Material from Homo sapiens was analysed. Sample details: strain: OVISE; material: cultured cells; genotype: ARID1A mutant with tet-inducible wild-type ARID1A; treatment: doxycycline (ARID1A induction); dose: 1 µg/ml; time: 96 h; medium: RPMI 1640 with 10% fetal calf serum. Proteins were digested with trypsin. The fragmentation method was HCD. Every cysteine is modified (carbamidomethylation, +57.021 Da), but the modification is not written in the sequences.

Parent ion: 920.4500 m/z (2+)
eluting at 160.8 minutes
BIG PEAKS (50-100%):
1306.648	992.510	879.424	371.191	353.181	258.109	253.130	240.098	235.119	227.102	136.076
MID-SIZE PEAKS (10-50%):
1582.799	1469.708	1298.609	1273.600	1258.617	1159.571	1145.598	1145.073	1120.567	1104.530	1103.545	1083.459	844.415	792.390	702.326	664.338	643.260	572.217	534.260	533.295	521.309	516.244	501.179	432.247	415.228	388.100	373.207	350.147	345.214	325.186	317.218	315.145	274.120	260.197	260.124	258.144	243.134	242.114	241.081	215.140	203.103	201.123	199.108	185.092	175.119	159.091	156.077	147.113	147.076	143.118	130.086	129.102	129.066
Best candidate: EQLYWQLSQMTN[Deamidated]GIK
Posterior probability: 0.99
Mods: deamidation on N12
Monoisotopic mass: 1838.8873 Da
Precursor mass error: -1.0 ppm
Intensity explained: 57%
Bond coverage: 13 of 14
Protein's organism: Homo sapiens
Observed mass: 1838.885 Da
Ions assigned: 147.113 y1+ | 260.197 y2+ | 317.218 y3+ | 432.247 y4+ | 533.295 y5+ | 664.338 y6+ | 792.390 y7+ | 879.424 y8+ | 992.510 y9+ | 1120.567 y10+ | 1306.648 y11+ | 1469.708 y12+ | 1582.799 y13+ | 258.109 b2+ | 371.191 b3+ | 534.260 b4+ | 129.102 y1-H2O+ | 130.086 y1-NH3+ | 1103.545 y10-NH3+ | 240.098 b2-H2O+ | 241.081 b2-NH3+ | 353.181 b3-H2O+ | 516.244 b4-H2O+ | 702.326 b5-H2O+ | 201.123 internal LS | 315.145 internal WQ | 350.147 internal YW | 136.076 Imm-Y | 159.091 Imm-W